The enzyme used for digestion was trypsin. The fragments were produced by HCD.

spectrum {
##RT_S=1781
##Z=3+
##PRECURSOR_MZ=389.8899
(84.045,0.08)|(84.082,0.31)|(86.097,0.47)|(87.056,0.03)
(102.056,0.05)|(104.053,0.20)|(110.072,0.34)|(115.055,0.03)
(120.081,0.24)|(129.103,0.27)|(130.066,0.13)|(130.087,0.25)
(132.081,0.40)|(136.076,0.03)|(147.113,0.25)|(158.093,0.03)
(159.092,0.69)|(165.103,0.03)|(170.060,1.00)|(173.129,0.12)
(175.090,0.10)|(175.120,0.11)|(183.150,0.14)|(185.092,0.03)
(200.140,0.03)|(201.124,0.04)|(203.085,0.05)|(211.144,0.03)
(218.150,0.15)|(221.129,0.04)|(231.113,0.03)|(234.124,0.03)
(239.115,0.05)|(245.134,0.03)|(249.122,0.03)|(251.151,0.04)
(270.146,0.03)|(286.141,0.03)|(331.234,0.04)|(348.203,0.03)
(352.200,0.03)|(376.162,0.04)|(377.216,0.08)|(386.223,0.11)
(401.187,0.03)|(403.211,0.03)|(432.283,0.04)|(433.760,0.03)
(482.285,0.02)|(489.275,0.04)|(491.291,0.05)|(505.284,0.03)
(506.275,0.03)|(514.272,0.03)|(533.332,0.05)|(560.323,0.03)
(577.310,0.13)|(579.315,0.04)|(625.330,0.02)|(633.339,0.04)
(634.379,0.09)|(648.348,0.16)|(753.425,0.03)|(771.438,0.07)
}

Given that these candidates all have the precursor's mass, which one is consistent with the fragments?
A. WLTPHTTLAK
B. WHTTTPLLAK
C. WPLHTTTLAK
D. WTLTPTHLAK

(C)

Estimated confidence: 99%
Identified fragments:
imm. K-NH3: 84.08
imm. L/I: 86.10
imm. H: 110.07
y1-H2O: 129.10
y1-NH3: 130.09
y1: 147.11
imm. W: 159.09
y2-H2O: 200.14
y2-NH3: 201.12
y2: 218.15
y3: 331.23
internal PLH: 348.20
internal LHT: 352.20
y7-H2O++: 377.22
y7++: 386.22
y4: 432.28
y8-H2O++: 433.76
y9-H2O++: 482.29
y9++: 491.29
y5: 533.33
y6: 634.38
y7-H2O: 753.43
y7: 771.44